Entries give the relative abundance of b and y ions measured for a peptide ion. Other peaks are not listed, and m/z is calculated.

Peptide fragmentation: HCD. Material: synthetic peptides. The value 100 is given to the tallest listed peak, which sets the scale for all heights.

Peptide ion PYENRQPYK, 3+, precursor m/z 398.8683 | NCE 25
mz 147.11 height 17 ann y1, mz 261.12 height 11 ann b2, mz 310.18 height 3 ann y2, mz 330.66 height 3 ann b5++, mz 346.20 height 10 ann y5++, mz 390.17 height 5 ann b3, mz 394.69 height 23 ann b6++, mz 403.22 height 13 ann y6++, mz 407.23 height 7 ann y3, mz 443.21 height 8 ann b7++,
mz 467.74 height 29 ann y7++, mz 524.75 height 4 ann b8++, mz 549.27 height 100 ann y8++, mz 660.31 height 2 ann b5, mz 691.39 height 2 ann y5, mz 788.37 height 8 ann b6, mz 805.43 height 3 ann y6

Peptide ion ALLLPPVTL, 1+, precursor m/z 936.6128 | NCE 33
mz 185.13 height 10 ann b2, mz 233.15 height 3 ann y2, mz 298.21 height 13 ann b3, mz 429.27 height 11 ann y4, mz 526.32 height 100 ann y5

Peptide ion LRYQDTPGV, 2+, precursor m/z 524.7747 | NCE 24
mz 118.09 height 3 ann y1, mz 270.19 height 2 ann b2, mz 272.16 height 93 ann y3, mz 373.21 height 4 ann y4, mz 389.20 height 5 ann b6++, mz 437.72 height 4 ann b7++, mz 466.24 height 6 ann b8++, mz 561.31 height 4 ann b4, mz 676.34 height 11 ann b5, mz 777.39 height 100 ann b6,
mz 779.36 height 2 ann y7, mz 931.46 height 11 ann b8

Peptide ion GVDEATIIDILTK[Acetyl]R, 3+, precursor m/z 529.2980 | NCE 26
mz 157.10 height 23 ann b2, mz 272.12 height 6 ann b3, mz 280.18 height 7 ann y4++, mz 345.22 height 18 ann y2, mz 446.27 height 100 ann y3, mz 559.36 height 90 ann y4, mz 573.25 height 6 ann b6, mz 672.44 height 30 ann y5, mz 686.34 height 19 ann b7, mz 787.47 height 74 ann y6,
mz 900.55 height 35 ann y7, mz 914.45 height 10 ann b9, mz 1114.68 height 6 ann y9

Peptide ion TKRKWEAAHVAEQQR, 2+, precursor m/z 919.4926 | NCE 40
mz 175.12 height 100 ann y1, mz 230.15 height 28 ann b2, mz 303.18 height 23 ann y2, mz 386.25 height 55 ann b3, mz 431.24 height 93 ann y3, mz 434.23 height 13 ann y7++, mz 514.35 height 20 ann b4, mz 554.80 height 95 ann b9++, mz 560.28 height 21 ann y4, mz 604.34 height 52 ann b10++,
mz 631.32 height 51 ann y5, mz 639.86 height 47 ann b11++, mz 700.43 height 16 ann b5, mz 704.38 height 39 ann b12++, mz 726.87 height 12 ann y12++, mz 730.38 height 43 ann y6, mz 768.41 height 22 ann b13++, mz 804.92 height 31 ann y13++, mz 829.47 height 43 ann b6, mz 867.44 height 75 ann y7,
mz 868.97 height 12 ann y14++, mz 900.51 height 14 ann b7, mz 938.48 height 54 ann y8, mz 971.54 height 22 ann b8, mz 1009.52 height 94 ann y9, mz 1108.60 height 37 ann b9, mz 1138.56 height 75 ann y10, mz 1207.67 height 19 ann b10, mz 1278.71 height 13 ann b11, mz 1324.64 height 95 ann y11,
mz 1407.75 height 24 ann b12, mz 1452.73 height 69 ann y12, mz 1663.87 height 11 ann b14

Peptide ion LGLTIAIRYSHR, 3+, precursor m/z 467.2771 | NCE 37
mz 171.11 height 19 ann b2, mz 175.12 height 63 ann y1, mz 284.20 height 3 ann b3, mz 312.18 height 3 ann y2, mz 359.69 height 2 ann y5++, mz 385.24 height 6 ann b4, mz 399.21 height 4 ann y3, mz 416.23 height 3 ann y6++, mz 451.75 height 12 ann y7++, mz 508.29 height 20 ann y8++,
mz 558.82 height 50 ann y9++, mz 562.27 height 9 ann y4, mz 613.36 height 4 ann b11++, mz 615.36 height 26 ann y10++, mz 643.87 height 100 ann y11++, mz 718.37 height 2 ann y5, mz 902.50 height 1 ann y7

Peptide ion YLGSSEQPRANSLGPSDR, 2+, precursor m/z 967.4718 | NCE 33
mz 175.12 height 100 ann y1, mz 531.25 height 33 ann y5, mz 585.30 height 33 ann y11++, mz 649.33 height 50 ann y12++, mz 1759.82 height 50 ann b17

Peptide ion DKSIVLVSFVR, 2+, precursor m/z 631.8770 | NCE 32
mz 175.12 height 10 ann y1, mz 244.13 height 42 ann b2, mz 274.19 height 1 ann y2, mz 331.16 height 26 ann b3, mz 421.26 height 6 ann y3, mz 444.25 height 15 ann b4, mz 508.29 height 26 ann y4, mz 543.31 height 9 ann b5, mz 574.36 height 10 ann y10++, mz 607.36 height 40 ann y5,
mz 656.40 height 5 ann b6, mz 720.44 height 76 ann y6, mz 755.47 height 3 ann b7, mz 819.51 height 100 ann y7, mz 932.59 height 43 ann y8, mz 1019.62 height 98 ann y9

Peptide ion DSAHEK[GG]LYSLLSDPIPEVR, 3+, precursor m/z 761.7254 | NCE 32
mz 175.12 height 5 ann y1, mz 250.65 height 1 ann y4++, mz 274.19 height 9 ann y2, mz 355.71 height 2 ann y6++, mz 411.16 height 4 ann b4, mz 448.22 height 1 ann b7++, mz 500.28 height 30 ann y4, mz 529.75 height 2 ann b8++, mz 540.20 height 6 ann b5, mz 573.26 height 4 ann b9++,
mz 613.37 height 3 ann y5, mz 629.81 height 5 ann b10++, mz 686.35 height 2 ann b11++, mz 710.42 height 100 ann y6, mz 782.34 height 7 ann b6, mz 825.45 height 12 ann y7, mz 895.43 height 10 ann b7, mz 912.48 height 37 ann y8, mz 1025.56 height 14 ann y9, mz 1058.49 height 7 ann b8,
mz 1138.65 height 3 ann y10, mz 1145.52 height 5 ann b9, mz 1225.68 height 4 ann y11, mz 1258.61 height 6 ann b10, mz 1371.69 height 2 ann b11, mz 1573.75 height 1 ann b13